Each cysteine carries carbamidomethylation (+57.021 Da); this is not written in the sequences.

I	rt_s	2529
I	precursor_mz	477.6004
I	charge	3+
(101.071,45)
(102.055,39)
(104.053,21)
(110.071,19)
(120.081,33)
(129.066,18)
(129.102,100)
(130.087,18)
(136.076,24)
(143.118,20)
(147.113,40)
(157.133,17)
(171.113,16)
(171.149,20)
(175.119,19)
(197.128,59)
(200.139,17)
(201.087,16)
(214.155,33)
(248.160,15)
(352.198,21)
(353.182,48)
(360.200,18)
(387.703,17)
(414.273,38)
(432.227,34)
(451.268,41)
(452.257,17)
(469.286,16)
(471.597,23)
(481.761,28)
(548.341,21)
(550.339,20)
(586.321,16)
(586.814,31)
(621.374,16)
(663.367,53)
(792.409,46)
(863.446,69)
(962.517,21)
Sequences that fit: {"QIQVVAEDATKTK": 0.99}
Modifications: none; Elemental formula: C61H107N17O22; Theoretical neutral mass: 1429.7777 Da; Mass error: +1.2 ppm; Explained intensity: 72%; Bond coverage: 7 of 12; Precursor neutral mass: 1429.779 Da
What each peak is: 147.113 [y1], 248.160 [y2], 548.341 [y5], 663.367 [y6], 792.409 [y7], 863.446 [y8], 432.227 [y8^2], 962.517 [y9], 481.761 [y9^2], 129.102 [y1-H2O], 130.087 [y1-NH3], 387.703 [y7-H2O^2], 586.321 [y11-H2O^2], 586.814 [y11-NH3^2], 352.198 [b3-H2O], 353.182 [b3-NH3], 451.268 [b4-H2O], 550.339 [b5-H2O], 621.374 [b6-H2O], 101.071 [a1], 214.155 [a2], 471.597 [prec-H2O^3], 143.118 [internal-VA-CO], 171.113 [internal-VA], 201.087 [internal-AE], 102.055 [immonium E]

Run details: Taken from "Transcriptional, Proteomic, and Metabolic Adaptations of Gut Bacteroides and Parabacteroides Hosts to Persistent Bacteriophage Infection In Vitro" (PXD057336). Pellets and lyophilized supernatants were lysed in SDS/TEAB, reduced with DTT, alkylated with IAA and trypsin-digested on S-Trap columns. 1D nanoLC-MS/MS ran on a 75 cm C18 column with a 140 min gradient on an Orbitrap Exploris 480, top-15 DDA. enzyme=trypsin. Spectra were acquired by HCD fragmentation; the instrument was Orbitrap Exploris 480.